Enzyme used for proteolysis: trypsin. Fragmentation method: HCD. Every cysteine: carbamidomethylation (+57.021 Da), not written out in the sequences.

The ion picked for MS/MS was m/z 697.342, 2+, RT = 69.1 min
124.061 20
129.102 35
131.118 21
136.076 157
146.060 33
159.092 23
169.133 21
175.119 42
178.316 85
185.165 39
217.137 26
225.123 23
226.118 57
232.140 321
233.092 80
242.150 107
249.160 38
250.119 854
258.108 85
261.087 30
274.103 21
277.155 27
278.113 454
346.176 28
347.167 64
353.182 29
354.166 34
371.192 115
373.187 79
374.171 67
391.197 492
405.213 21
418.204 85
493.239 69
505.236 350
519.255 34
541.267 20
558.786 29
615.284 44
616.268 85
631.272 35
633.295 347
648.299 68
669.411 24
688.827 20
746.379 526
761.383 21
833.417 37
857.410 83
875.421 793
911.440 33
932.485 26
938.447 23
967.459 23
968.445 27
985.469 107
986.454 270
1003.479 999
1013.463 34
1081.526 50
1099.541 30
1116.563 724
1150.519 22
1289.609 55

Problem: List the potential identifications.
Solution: NYLQELQSADGR, probability 0.99

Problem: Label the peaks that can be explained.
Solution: 136.076 is immonium Y, 175.119 is y1, 232.140 is y2, 242.150 is int LQ, 249.160 is int YL-CO, 250.119 is a2, 258.108 is int QE, 261.087 is b2-NH3, 274.103 is int SAD, 277.155 is int YL, 278.113 is b2, 347.167 is y3, 353.182 is int LQE-H2O, 371.192 is int LQE, 373.187 is b3-H2O, 374.171 is b3-NH3, 391.197 is b3, 405.213 is int YLQ, 418.204 is y4, 493.239 is y9-H2O^2+, 505.236 is y5, 519.255 is b4, 558.786 is y10^2+, 615.284 is y6-H2O, 616.268 is y6-NH3, 631.272 is b5-NH3, 633.295 is y6, 648.299 is b5, 688.827 is precursor-NH3^2+, 746.379 is y7, 761.383 is b6, 857.410 is y8-H2O, 875.421 is y8, 985.469 is y9-H2O, 986.454 is y9-NH3, 1003.479 is y9, 1099.541 is y10-NH3, 1116.563 is y10

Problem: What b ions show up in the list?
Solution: b2, b3, b4, b5 and b6.

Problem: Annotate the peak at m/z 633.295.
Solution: m/z 633.295 is y6: the last 6 residues (QSADGR), charge 1+.

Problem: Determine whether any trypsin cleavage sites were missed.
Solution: Zero.

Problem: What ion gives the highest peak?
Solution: That's y9 at m/z 1003.479, in other words the last 9 residues (QELQSADGR), charge 1+.